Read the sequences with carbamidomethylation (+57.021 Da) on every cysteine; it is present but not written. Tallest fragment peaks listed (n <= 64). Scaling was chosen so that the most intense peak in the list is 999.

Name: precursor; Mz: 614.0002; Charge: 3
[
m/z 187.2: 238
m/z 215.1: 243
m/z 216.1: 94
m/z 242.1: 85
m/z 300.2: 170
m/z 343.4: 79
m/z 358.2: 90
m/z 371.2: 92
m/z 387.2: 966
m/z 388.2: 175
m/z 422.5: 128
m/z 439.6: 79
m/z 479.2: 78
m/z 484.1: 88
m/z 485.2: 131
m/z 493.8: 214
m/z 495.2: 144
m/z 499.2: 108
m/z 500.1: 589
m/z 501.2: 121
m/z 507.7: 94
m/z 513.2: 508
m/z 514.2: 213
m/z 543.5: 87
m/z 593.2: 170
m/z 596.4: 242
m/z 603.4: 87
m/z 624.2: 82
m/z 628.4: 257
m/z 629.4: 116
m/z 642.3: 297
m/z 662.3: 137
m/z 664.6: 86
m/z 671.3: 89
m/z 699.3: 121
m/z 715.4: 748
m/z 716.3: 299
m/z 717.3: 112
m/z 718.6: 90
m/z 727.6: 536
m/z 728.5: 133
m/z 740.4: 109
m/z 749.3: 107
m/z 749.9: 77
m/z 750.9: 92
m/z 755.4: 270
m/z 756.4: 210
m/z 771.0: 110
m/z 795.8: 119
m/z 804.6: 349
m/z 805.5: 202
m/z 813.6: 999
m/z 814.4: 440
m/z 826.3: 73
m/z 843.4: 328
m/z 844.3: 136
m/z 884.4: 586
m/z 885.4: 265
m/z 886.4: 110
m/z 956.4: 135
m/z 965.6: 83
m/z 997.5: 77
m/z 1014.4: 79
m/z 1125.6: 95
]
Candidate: TLQGLEIELQSQLSM(ox)K(+6) 80% / TIQGLEIELQSQLSM(ox)K(+6) 15%
Neutral mass: 1838.979 Da
What each peak is, assuming the first: 300.2 -> y2 | 387.2 -> y3 | 500.1 -> y4 | 628.4 -> y5 | 715.4 -> y6 | 358.2 -> y6++ | 843.4 -> y7 | 956.4 -> y8 | 479.2 -> y8++ | 543.5 -> y9++ | 664.6 -> y11++ | 749.3 -> y13++ | 813.6 -> y14++ | 215.1 -> b2 | 513.2 -> b5 | 642.3 -> b6 | 755.4 -> b7 | 884.4 -> b8 | 997.5 -> b9 | 499.2 -> b9++ | 1125.6 -> b10 | 671.3 -> b12++ | 727.6 -> b13++ | 771.0 -> b14++ | 826.3 -> y7-NH3 | 804.6 -> y14-H2O++ | 495.2 -> b5-H2O | 485.2 -> a5 | 388.2 -> y3 isotope | 501.2 -> y4 isotope | 514.2 -> b5 isotope | 629.4 -> y5 isotope | 716.3 -> y6 isotope | 844.3 -> y7 isotope | 885.4 -> b8 isotope

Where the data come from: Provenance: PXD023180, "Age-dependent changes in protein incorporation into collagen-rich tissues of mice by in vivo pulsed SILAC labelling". The sample was sourced from Mus musculus. Conditions of this sample: treatment: pulsed SILAC heavy lysine diet. The proteins had been digested by trypsin. Ions fragmented via CID. Fragment masses are of low resolution, good to about 0.5 m/z.